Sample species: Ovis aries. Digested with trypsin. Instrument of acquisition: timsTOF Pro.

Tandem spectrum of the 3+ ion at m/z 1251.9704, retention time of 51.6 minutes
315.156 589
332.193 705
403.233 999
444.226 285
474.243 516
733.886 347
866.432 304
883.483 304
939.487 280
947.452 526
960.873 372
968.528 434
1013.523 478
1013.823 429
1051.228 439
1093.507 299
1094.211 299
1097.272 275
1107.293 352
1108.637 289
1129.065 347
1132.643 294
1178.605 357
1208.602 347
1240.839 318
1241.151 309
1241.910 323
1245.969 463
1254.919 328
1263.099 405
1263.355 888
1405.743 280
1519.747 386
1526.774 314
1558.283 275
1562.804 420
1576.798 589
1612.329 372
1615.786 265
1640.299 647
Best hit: GLQDLKQQVEGAAQEAVTSAGTAVQQVVDQATEAGQK 60%; alternatively other 40%
Ion assignments: 403.233 [y4+] | 332.193 [y3+] | 947.452 [y9+] | 1245.969 [precursor-H2O+++] | 1178.605 [b11-H2O+] | 733.886 [b14++] | 1208.602 [y24++] | 1241.151 [b25++]